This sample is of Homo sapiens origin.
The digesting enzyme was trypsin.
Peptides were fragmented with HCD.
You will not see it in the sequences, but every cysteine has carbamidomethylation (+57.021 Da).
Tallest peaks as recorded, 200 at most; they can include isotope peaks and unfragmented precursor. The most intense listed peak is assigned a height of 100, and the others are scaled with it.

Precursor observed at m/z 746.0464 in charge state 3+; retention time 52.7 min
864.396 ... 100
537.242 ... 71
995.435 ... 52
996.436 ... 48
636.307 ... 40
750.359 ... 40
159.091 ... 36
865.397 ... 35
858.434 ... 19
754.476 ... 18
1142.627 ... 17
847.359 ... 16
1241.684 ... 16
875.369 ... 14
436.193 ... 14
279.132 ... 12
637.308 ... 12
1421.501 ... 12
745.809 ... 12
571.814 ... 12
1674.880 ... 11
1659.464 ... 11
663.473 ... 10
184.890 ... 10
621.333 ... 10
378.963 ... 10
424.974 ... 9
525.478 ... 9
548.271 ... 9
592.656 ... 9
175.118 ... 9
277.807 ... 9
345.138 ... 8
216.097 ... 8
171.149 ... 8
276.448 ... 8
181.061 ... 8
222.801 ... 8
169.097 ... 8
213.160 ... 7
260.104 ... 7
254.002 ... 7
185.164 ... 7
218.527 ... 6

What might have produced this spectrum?
LKDGKLVVECVMNNVTCTR 0.99

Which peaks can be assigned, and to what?
175.118 y1+, 436.193 y3+, 537.242 y4+, 636.307 y5+, 750.359 y6+, 864.396 y7+, 995.435 y8+, 754.476 b7+, 1142.627 b10+, 571.814 b10++, 1241.684 b11+, 847.359 y7-NH3+, 185.164 internal LV-CO, 213.160 internal LV, 260.104 internal CV, 637.308 y5+ 13C, 865.397 y7+ 13C, 996.436 y8+ 13C

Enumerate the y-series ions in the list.
y1, y3, y4, y5, y6, y7 and y8.

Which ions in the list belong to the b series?
b7, b10 and b11.